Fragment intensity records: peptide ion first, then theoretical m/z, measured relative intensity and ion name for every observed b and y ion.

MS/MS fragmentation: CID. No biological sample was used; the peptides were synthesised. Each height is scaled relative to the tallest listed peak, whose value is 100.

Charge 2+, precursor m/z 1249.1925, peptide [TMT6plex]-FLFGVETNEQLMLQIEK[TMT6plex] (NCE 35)
376.276 [36] y1
377.239 [34] b1
490.323 [62] b2
505.318 [43] y2
616.368 [1] y8^2
618.402 [59] y3
637.391 [74] b3
694.413 [79] b4
737.910 [2] y10^2
746.461 [48] y4
788.434 [1] y11^2
793.481 [97] b5
852.956 [1] y12^2
859.545 [91] y5
902.490 [2] y13^2
922.524 [100] b6
931.001 [3] y14^2
990.586 [79] y6
1004.535 [10] y15^2
1023.571 [42] b7
1061.077 [88] y16^2
1103.670 [56] y7
1137.614 [37] b8
1231.728 [94] y8
1266.657 [40] b9
1360.771 [35] y9
1394.715 [68] b10
1474.814 [49] y10
1507.799 [73] b11
1575.861 [91] y11
1638.840 [67] b12
1704.904 [94] y12
1751.924 [49] b13
1803.972 [21] y13
1860.994 [67] y14
1879.983 [41] b14
1993.067 [16] b15

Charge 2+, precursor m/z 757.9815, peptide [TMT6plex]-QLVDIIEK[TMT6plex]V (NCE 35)
358.229 [31] b1
359.239 [3] y4^2
471.313 [29] b2
473.295 [1] y6^2
475.344 [33] y2
570.381 [28] b3
604.387 [22] y3
685.408 [100] b4
699.442 [58] b8^2
717.471 [29] y4
798.492 [24] b5
830.555 [67] y5
911.576 [19] b6
945.582 [43] y6
1040.619 [26] b7
1044.650 [28] y7
1157.734 [30] y8

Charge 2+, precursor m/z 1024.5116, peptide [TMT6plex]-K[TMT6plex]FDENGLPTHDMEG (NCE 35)
451.149 [9] y4
587.428 [11] b1
588.208 [11] y5
631.861 [11] b7^2
680.387 [3] b8^2
689.256 [3] y6
730.911 [4] b9^2
734.497 [1] b2
786.309 [55] y7
799.441 [14] b10^2
849.523 [46] b3
856.954 [91] b11^2
899.393 [4] y8
922.474 [23] b12^2
956.414 [5] y9
978.566 [22] b4
986.996 [51] b13^2
1070.457 [4] y10
1092.609 [11] b5
1149.630 [12] b6
1199.500 [8] y11
1262.714 [100] b7
1314.527 [1] y12
1359.767 [1] b8
1460.815 [11] b9
1461.595 [7] y13